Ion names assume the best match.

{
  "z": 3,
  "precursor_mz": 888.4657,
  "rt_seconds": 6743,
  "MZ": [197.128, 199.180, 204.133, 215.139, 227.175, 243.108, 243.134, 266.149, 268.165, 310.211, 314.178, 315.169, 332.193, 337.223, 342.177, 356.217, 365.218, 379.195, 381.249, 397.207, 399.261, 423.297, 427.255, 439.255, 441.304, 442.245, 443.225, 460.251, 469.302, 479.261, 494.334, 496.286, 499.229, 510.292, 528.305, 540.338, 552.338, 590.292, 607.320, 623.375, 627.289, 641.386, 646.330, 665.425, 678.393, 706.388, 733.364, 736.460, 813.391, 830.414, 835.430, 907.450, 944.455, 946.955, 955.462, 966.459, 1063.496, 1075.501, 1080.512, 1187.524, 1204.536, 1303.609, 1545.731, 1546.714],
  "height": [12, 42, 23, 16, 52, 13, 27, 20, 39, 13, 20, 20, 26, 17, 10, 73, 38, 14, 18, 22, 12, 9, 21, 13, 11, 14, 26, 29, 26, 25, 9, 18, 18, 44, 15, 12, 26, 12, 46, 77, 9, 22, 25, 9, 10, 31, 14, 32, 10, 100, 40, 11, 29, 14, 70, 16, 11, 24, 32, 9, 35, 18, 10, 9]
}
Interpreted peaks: y2 204.133 | y3 332.193 | y4 460.251 | y5 646.330 | y6 733.364 | y7 830.414 | y8 944.455 | y9 1075.501 | y10 1204.536 | y11 1303.609 | y17++ 955.462 | b2 227.175 | b3 356.217 | b4 469.302 | b5 540.338 | b6 641.386 | y3-NH3 315.169 | y4-NH3 443.225 | y7-NH3 813.391 | y10-NH3 1187.524 | y17-NH3++ 946.955 | b6-H2O 623.375 | b7-H2O 736.460 | a2 199.180 | a4 441.304 | internal TI-H2O 197.128 | internal TI 215.139 | internal NQ 243.108 | internal LE 243.134 | internal PPA 266.149 | internal PAV 268.165 | internal VNQ 342.177 | internal PPAV 365.218 | internal IATI 399.261 | internal LEIA 427.255 | internal PPAVN 479.261 | internal PSWQ 499.229 | internal PPAVNQ 607.320 | internal PSWQQ 627.289
Putative peptide: LLEIATIPPAVNQVEMNPSWQQGK
Certainty: confident
Formula: C119H191N31O36S
Precursor mass error: -1.4 ppm
Explained intensity: 72%
Backbone bonds with an ion: 16 of 23
Residues whose order the peaks leave open: P8-Q13, G23-K24

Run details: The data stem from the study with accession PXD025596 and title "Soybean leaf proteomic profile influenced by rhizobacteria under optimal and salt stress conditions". Species: Glycine max. The sample: material: leaf; setting: growth chamber, vermiculite; time: 28 days after planting. Protein digestion was performed with trypsin. Instrument: Q Exactive HF.